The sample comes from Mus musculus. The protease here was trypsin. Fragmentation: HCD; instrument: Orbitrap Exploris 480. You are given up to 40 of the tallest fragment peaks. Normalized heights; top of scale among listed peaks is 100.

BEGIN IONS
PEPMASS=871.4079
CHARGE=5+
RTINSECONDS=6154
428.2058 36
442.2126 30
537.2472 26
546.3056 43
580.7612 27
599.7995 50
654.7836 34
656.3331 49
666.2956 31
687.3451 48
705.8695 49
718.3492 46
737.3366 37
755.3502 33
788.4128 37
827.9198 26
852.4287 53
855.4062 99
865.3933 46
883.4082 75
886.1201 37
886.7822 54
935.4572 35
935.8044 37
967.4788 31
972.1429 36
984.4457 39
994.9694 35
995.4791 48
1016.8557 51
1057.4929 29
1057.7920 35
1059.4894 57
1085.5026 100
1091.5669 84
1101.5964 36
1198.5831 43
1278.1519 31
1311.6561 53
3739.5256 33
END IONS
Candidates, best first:
- EGAAHAFAQYNM(+15.99)DQFTPVKIEGYDDQVLITEHGDLGNSR | 90%
Chemical formula: C189H282N52O65S
Theoretical neutral mass: 4352.0080 Da
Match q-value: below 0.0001
Protein: F-actin-capping protein subunit alpha-1 (Capza1, P47753)
Protein's organism: Mus musculus
Observed mass: 4352.003 Da
Fragment ions:
* 546.3056 = y5+
* 718.3492 = y7+
* 855.4062 = y8+
* 428.2058 = y8++
* 984.4457 = y9+
* 1085.5026 = y10+
* 1198.5831 = y11+
* 599.7995 = y11++
* 1311.6561 = y12+
* 656.3331 = y12++
* 705.8695 = y13++
* 994.9694 = y18++
* 1059.4894 = y19++
* 1278.1519 = y23++
* 852.4287 = y23+++
* 886.1201 = y24+++
* 537.2472 = b6+
* 755.3502 = b8+
* 883.4082 = b9+
* 442.2126 = b9++
* 580.7612 = b11++
* 666.2956 = b7-H2O+
* 737.3366 = b8-H2O+
* 865.3933 = b9-H2O+
* 995.4791 = y18++ isotope